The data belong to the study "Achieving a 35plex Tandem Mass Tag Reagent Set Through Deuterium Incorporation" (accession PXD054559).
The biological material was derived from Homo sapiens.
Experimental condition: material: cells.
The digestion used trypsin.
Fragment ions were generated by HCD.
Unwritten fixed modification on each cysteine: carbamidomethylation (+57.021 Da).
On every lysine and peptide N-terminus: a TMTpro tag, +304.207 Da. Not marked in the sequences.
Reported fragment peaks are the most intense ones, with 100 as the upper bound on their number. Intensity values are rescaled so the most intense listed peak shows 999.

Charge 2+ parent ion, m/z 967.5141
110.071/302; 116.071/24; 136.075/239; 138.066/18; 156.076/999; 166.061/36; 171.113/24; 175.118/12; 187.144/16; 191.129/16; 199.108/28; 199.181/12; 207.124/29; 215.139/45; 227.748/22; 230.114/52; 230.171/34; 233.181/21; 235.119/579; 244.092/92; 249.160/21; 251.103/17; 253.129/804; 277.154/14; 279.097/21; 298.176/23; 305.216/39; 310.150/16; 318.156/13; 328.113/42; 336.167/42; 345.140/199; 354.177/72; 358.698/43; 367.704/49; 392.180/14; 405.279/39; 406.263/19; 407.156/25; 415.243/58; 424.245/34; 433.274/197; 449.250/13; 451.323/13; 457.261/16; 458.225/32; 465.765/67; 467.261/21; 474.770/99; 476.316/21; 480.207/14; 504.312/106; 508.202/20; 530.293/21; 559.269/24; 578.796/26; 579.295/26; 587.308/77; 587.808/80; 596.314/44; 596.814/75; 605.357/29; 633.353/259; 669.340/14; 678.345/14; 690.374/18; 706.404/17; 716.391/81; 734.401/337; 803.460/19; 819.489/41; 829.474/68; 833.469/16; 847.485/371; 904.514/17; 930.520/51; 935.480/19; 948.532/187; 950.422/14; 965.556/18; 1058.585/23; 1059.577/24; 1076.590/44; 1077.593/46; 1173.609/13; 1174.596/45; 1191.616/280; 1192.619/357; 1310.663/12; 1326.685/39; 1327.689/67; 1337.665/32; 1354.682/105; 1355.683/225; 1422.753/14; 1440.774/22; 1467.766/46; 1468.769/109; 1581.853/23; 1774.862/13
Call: QAETLTQDYIITPH
Match probability: 0.99
Modified residues: only the fixed ones; Chemical formula: C80[13C]7H137N19[15N]2O28; Monoisotopic mass: 1933.0117 Da; Precursor mass error: +1.0 ppm; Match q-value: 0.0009; Source protein: WD repeat-containing protein 70 (WDR70, Q9NW82); Residues: 521-534; Organism: Homo sapiens; Termini: one end was not made by the enzyme
Labelled peaks: 156.076 y1; 253.129 y2; 235.119 y2-H2O; 847.485 b5; 1192.619 b8 iso1; 734.401 b4; 110.071 Imm-H; 1191.616 b8; 633.353 b3; 136.075 Imm-Y; 345.140 internal TQD; 433.274 b1; 948.532 b6; 504.312 b2; 1354.682 b9; 244.092 internal QD; 716.391 b4-H2O; 354.177 y3; 829.474 b5-H2O; 230.114 internal TQ; 930.520 b6-H2O; 1467.766 b10; 1077.593 b7 iso1; 1174.596 b8-NH3; 215.139 internal TL; 1076.590 b7; 336.167 y3-H2O; 819.489 a5; 405.279 a1; 1326.685 a9; 305.216 cleaved tag; 1337.665 b9-NH3; 458.225 internal LTQD; 605.357 a3; 199.108 internal TP; 407.156 internal QDY; 171.113 internal TP-CO; 1058.585 b7-H2O; 467.261 y4; 279.097 internal DY; 476.316 a2; 249.160 internal YI-CO; 508.202 internal TQDY; 138.066 y1-H2O; 251.103 internal DY-CO; 706.404 a4; 187.144 internal TL-CO; 392.180 internal DYI; 277.154 internal YI; 449.250 y4-H2O; 1173.609 b8-H2O